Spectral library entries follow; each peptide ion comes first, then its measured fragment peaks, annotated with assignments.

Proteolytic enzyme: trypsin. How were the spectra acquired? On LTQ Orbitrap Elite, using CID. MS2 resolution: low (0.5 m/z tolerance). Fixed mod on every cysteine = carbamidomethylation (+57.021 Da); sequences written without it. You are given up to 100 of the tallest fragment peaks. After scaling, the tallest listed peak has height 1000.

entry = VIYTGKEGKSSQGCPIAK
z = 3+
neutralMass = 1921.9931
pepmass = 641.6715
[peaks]
m_z = 185.1 intensity = 21 id = a(2) / m_z = 213.1 intensity = 33 id = b(2) / m_z = 331.2 intensity = 11 / m_z = 376.3 intensity = 15 / m_z = 428.3 intensity = 34 id = y(4)
m_z = 429.3 intensity = 10 id = y(4) iso1 / m_z = 477.4 intensity = 14 / m_z = 516.6 intensity = 25 / m_z = 532.5 intensity = 19 / m_z = 560.4 intensity = 10
m_z = 561.3 intensity = 15 / m_z = 565.3 intensity = 52 / m_z = 566.7 intensity = 54 / m_z = 567.5 intensity = 24 / m_z = 571.3 intensity = 480 id = y(16)^3
m_z = 572.2 intensity = 58 / m_z = 579.2 intensity = 10 / m_z = 584.3 intensity = 14 / m_z = 601.2 intensity = 26 / m_z = 602.4 intensity = 13
m_z = 603.1 intensity = 26 / m_z = 609.0 intensity = 93 id = y(17)^3 / m_z = 610.0 intensity = 38 / m_z = 622.6 intensity = 19 / m_z = 623.6 intensity = 16
m_z = 624.4 intensity = 16 / m_z = 630.0 intensity = 57 / m_z = 631.3 intensity = 47 / m_z = 632.1 intensity = 91 / m_z = 633.1 intensity = 60
m_z = 695.6 intensity = 43 id = y(13)^2 / m_z = 715.3 intensity = 12 / m_z = 724.1 intensity = 177 id = y(14)^2 / m_z = 724.9 intensity = 35 / m_z = 725.6 intensity = 27
m_z = 747.5 intensity = 19 / m_z = 748.7 intensity = 17 / m_z = 756.5 intensity = 16 / m_z = 764.5 intensity = 35 / m_z = 765.6 intensity = 28
m_z = 773.5 intensity = 26 / m_z = 774.7 intensity = 262 id = y(15)^2 / m_z = 775.6 intensity = 87 / m_z = 783.2 intensity = 38 / m_z = 784.0 intensity = 14
m_z = 791.5 intensity = 32 id = b(7) / m_z = 792.6 intensity = 15 id = b(7) iso1 / m_z = 838.3 intensity = 22 / m_z = 839.5 intensity = 15 / m_z = 847.2 intensity = 142 id = y(16)-H2O^2
m_z = 848.1 intensity = 65 / m_z = 849.1 intensity = 12 / m_z = 853.9 intensity = 16 / m_z = 856.2 intensity = 1000 id = y(16)^2 / m_z = 857.1 intensity = 420
m_z = 858.1 intensity = 48 / m_z = 860.5 intensity = 33 id = y(8) / m_z = 861.6 intensity = 15 id = y(8) iso1 / m_z = 880.3 intensity = 17 / m_z = 889.1 intensity = 32 id = b(17)^2
m_z = 897.9 intensity = 11 / m_z = 912.8 intensity = 40 id = y(17)^2 / m_z = 913.8 intensity = 14 / m_z = 947.6 intensity = 37 id = y(9) / m_z = 948.5 intensity = 25 id = y(9) iso1
m_z = 976.6 intensity = 21 id = b(9) / m_z = 1134.7 intensity = 10
Posterior probability: 0.99

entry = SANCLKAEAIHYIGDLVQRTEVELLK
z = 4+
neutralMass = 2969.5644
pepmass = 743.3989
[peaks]
m_z = 510.9 intensity = 72 / m_z = 519.5 intensity = 87 / m_z = 571.5 intensity = 77 / m_z = 584.5 intensity = 87 / m_z = 590.4 intensity = 53
m_z = 598.5 intensity = 471 id = b(11)^2 / m_z = 599.4 intensity = 100 / m_z = 600.8 intensity = 62 / m_z = 620.9 intensity = 55 / m_z = 638.5 intensity = 541 id = y(16)^3
m_z = 664.6 intensity = 525 id = y(11)^2 / m_z = 665.6 intensity = 183 / m_z = 666.6 intensity = 53 / m_z = 676.0 intensity = 92 / m_z = 680.0 intensity = 330 id = b(12)^2
m_z = 681.1 intensity = 99 / m_z = 694.3 intensity = 53 / m_z = 696.0 intensity = 61 / m_z = 699.8 intensity = 208 / m_z = 700.5 intensity = 79
m_z = 704.2 intensity = 331 / m_z = 708.4 intensity = 74 / m_z = 709.6 intensity = 268 / m_z = 710.4 intensity = 76 / m_z = 712.2 intensity = 82
m_z = 714.1 intensity = 52 / m_z = 715.0 intensity = 66 / m_z = 716.2 intensity = 59 / m_z = 719.6 intensity = 50 / m_z = 720.7 intensity = 54
m_z = 721.7 intensity = 66 / m_z = 722.7 intensity = 130 / m_z = 724.5 intensity = 82 / m_z = 725.5 intensity = 158 / m_z = 726.3 intensity = 56
m_z = 727.6 intensity = 77 / m_z = 730.9 intensity = 142 / m_z = 733.8 intensity = 50 / m_z = 734.6 intensity = 140 / m_z = 751.1 intensity = 55
m_z = 766.2 intensity = 242 / m_z = 767.1 intensity = 207 / m_z = 775.6 intensity = 75 / m_z = 777.5 intensity = 50 / m_z = 783.9 intensity = 202
m_z = 784.8 intensity = 59 / m_z = 791.2 intensity = 109 / m_z = 794.6 intensity = 84 / m_z = 797.7 intensity = 67 / m_z = 806.2 intensity = 60
m_z = 807.2 intensity = 642 id = y(14)^2 / m_z = 808.1 intensity = 167 / m_z = 809.3 intensity = 248 / m_z = 810.1 intensity = 110 / m_z = 811.4 intensity = 51
m_z = 812.4 intensity = 127 / m_z = 813.2 intensity = 101 / m_z = 814.1 intensity = 55 / m_z = 822.7 intensity = 282 id = b(15)^2 / m_z = 823.7 intensity = 203
m_z = 824.7 intensity = 143 / m_z = 827.6 intensity = 52 / m_z = 841.4 intensity = 77 / m_z = 843.5 intensity = 57 / m_z = 847.1 intensity = 148
m_z = 847.8 intensity = 84 / m_z = 850.7 intensity = 61 / m_z = 852.9 intensity = 243 / m_z = 857.5 intensity = 73 / m_z = 858.4 intensity = 59
m_z = 862.1 intensity = 60 / m_z = 867.0 intensity = 618 id = b(23)^3 / m_z = 868.1 intensity = 117 / m_z = 869.8 intensity = 66 / m_z = 874.4 intensity = 89 id = b(8)
m_z = 875.2 intensity = 75 / m_z = 876.1 intensity = 70 / m_z = 879.0 intensity = 55 / m_z = 880.2 intensity = 68 / m_z = 888.7 intensity = 1000 id = y(15)^2
m_z = 889.5 intensity = 286 / m_z = 890.1 intensity = 168 / m_z = 893.8 intensity = 124 / m_z = 895.7 intensity = 70 / m_z = 896.7 intensity = 82
m_z = 899.3 intensity = 56 / m_z = 900.5 intensity = 167 / m_z = 904.7 intensity = 172 / m_z = 918.3 intensity = 854 / m_z = 928.7 intensity = 67
m_z = 938.6 intensity = 131 / m_z = 945.4 intensity = 116 id = b(9) / m_z = 946.5 intensity = 54 id = b(9) iso1 / m_z = 957.2 intensity = 276 id = y(16)^2 / m_z = 958.0 intensity = 74
m_z = 958.6 intensity = 72 / m_z = 1058.6 intensity = 302 id = b(10) / m_z = 1059.5 intensity = 168 id = b(10) iso1 / m_z = 1060.5 intensity = 70 / m_z = 1149.4 intensity = 60
Posterior probability: 0.99

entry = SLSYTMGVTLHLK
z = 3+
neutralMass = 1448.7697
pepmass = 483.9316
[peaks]
m_z = 173.0 intensity = 101 id = a(2) / m_z = 174.1 intensity = 13 / m_z = 199.2 intensity = 33 id = y(3)^2 / m_z = 201.0 intensity = 63 id = b(2) / m_z = 219.1 intensity = 18
m_z = 227.1 intensity = 40 / m_z = 228.1 intensity = 11 / m_z = 247.1 intensity = 14 / m_z = 306.3 intensity = 10 / m_z = 313.3 intensity = 13
m_z = 342.2 intensity = 11 / m_z = 348.4 intensity = 12 / m_z = 352.4 intensity = 11 / m_z = 384.4 intensity = 15 / m_z = 395.4 intensity = 12
m_z = 410.9 intensity = 14 / m_z = 411.6 intensity = 17 / m_z = 420.9 intensity = 10 / m_z = 423.2 intensity = 16 / m_z = 427.3 intensity = 13
m_z = 433.3 intensity = 11 / m_z = 437.8 intensity = 10 / m_z = 440.6 intensity = 29 / m_z = 441.5 intensity = 16 / m_z = 448.4 intensity = 15
m_z = 449.5 intensity = 24 / m_z = 455.3 intensity = 17 / m_z = 456.3 intensity = 11 / m_z = 462.6 intensity = 11 / m_z = 464.5 intensity = 19
m_z = 465.3 intensity = 47 / m_z = 466.3 intensity = 49 / m_z = 467.2 intensity = 14 / m_z = 468.2 intensity = 12 / m_z = 469.6 intensity = 13
m_z = 471.6 intensity = 26 / m_z = 472.4 intensity = 18 / m_z = 474.0 intensity = 14 / m_z = 474.8 intensity = 16 / m_z = 475.6 intensity = 11
m_z = 497.4 intensity = 43 / m_z = 500.5 intensity = 23 id = y(9)^2 / m_z = 510.3 intensity = 12 / m_z = 514.9 intensity = 20 / m_z = 543.2 intensity = 142
m_z = 544.0 intensity = 48 / m_z = 553.7 intensity = 27 / m_z = 554.6 intensity = 17 / m_z = 559.6 intensity = 20 / m_z = 569.4 intensity = 12
m_z = 582.0 intensity = 44 id = y(10)^2 / m_z = 587.1 intensity = 10 / m_z = 593.4 intensity = 11 / m_z = 594.6 intensity = 20 / m_z = 607.5 intensity = 10
m_z = 611.5 intensity = 502 id = y(5) / m_z = 612.4 intensity = 106 id = y(5) iso1 / m_z = 613.5 intensity = 11 / m_z = 616.4 intensity = 77 / m_z = 617.4 intensity = 24
m_z = 624.6 intensity = 20 / m_z = 625.5 intensity = 1000 id = y(11)^2 / m_z = 626.4 intensity = 210 / m_z = 658.9 intensity = 14 / m_z = 665.0 intensity = 35
m_z = 666.1 intensity = 13 / m_z = 667.8 intensity = 27 / m_z = 668.7 intensity = 27 / m_z = 669.7 intensity = 13 / m_z = 686.7 intensity = 13
m_z = 722.4 intensity = 12
Posterior probability: 0.99

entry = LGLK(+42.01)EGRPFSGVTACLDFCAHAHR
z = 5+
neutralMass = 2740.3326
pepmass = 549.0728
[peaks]
m_z = 341.6 intensity = 14 / m_z = 376.3 intensity = 53 / m_z = 424.0 intensity = 15 / m_z = 428.7 intensity = 23 / m_z = 429.7 intensity = 218
m_z = 430.6 intensity = 23 / m_z = 438.9 intensity = 42 / m_z = 447.2 intensity = 13 / m_z = 449.9 intensity = 110 id = y(7)^2 / m_z = 450.9 intensity = 21
m_z = 453.3 intensity = 170 / m_z = 454.1 intensity = 60 / m_z = 456.2 intensity = 123 / m_z = 456.9 intensity = 128 / m_z = 462.5 intensity = 178 id = b(13)^3
m_z = 470.9 intensity = 66 / m_z = 480.2 intensity = 759 / m_z = 481.1 intensity = 38 / m_z = 484.5 intensity = 17 / m_z = 486.0 intensity = 137
m_z = 487.1 intensity = 385 id = y(12)^3 / m_z = 488.0 intensity = 43 / m_z = 491.3 intensity = 38 / m_z = 492.1 intensity = 22 / m_z = 502.9 intensity = 16
m_z = 507.4 intensity = 433 id = y(8)^2 / m_z = 508.2 intensity = 80 / m_z = 509.0 intensity = 96 / m_z = 511.8 intensity = 17 / m_z = 524.3 intensity = 46
m_z = 528.0 intensity = 17 / m_z = 530.2 intensity = 28 / m_z = 531.3 intensity = 30 / m_z = 532.2 intensity = 18 / m_z = 533.4 intensity = 53
m_z = 534.0 intensity = 22 / m_z = 536.5 intensity = 68 / m_z = 537.4 intensity = 18 / m_z = 539.5 intensity = 83 / m_z = 540.3 intensity = 22
m_z = 555.9 intensity = 13 / m_z = 564.0 intensity = 528 id = y(9)^2 / m_z = 564.9 intensity = 108 / m_z = 565.9 intensity = 14 / m_z = 577.2 intensity = 25
m_z = 577.8 intensity = 16 / m_z = 584.1 intensity = 21 / m_z = 586.0 intensity = 17 / m_z = 589.3 intensity = 16 / m_z = 593.0 intensity = 165 id = b(11)^2
m_z = 594.0 intensity = 32 / m_z = 608.0 intensity = 14 / m_z = 609.0 intensity = 20 / m_z = 610.9 intensity = 20 / m_z = 611.6 intensity = 15
m_z = 621.3 intensity = 15 / m_z = 622.5 intensity = 18 / m_z = 628.7 intensity = 40 / m_z = 629.7 intensity = 17 / m_z = 635.1 intensity = 29
m_z = 635.8 intensity = 14 / m_z = 636.9 intensity = 42 / m_z = 639.3 intensity = 40 / m_z = 640.2 intensity = 21 / m_z = 641.0 intensity = 13
m_z = 642.6 intensity = 435 id = b(12)^2 / m_z = 643.9 intensity = 1000 id = y(10)^2 / m_z = 645.0 intensity = 285 / m_z = 646.2 intensity = 151 / m_z = 653.8 intensity = 44
m_z = 670.0 intensity = 13 / m_z = 671.2 intensity = 15 / m_z = 671.9 intensity = 16 / m_z = 678.5 intensity = 27 / m_z = 679.6 intensity = 304 id = y(11)^2
m_z = 680.5 intensity = 91 / m_z = 681.4 intensity = 16 / m_z = 684.1 intensity = 221 id = b(13)-H2O^2 / m_z = 685.1 intensity = 65 / m_z = 693.1 intensity = 284 id = b(13)^2
m_z = 694.0 intensity = 69 / m_z = 695.2 intensity = 39 / m_z = 701.6 intensity = 26 / m_z = 705.6 intensity = 16 / m_z = 714.6 intensity = 18
m_z = 719.6 intensity = 149 id = b(14)-H2O^2 / m_z = 720.6 intensity = 51 / m_z = 728.4 intensity = 108 id = b(14)^2 / m_z = 729.2 intensity = 74 / m_z = 730.0 intensity = 143 id = y(12)^2
m_z = 730.8 intensity = 46 / m_z = 754.4 intensity = 23 / m_z = 763.1 intensity = 81 / m_z = 764.1 intensity = 37 / m_z = 794.9 intensity = 19
m_z = 799.7 intensity = 48 / m_z = 800.5 intensity = 16 / m_z = 808.7 intensity = 177 id = b(15)^2 / m_z = 809.6 intensity = 43 / m_z = 869.4 intensity = 13
Posterior probability: 0.95
Next best: (+42.01)-LGLKEGRPFSGVTACLDFCAHAHR (confidence 0.05)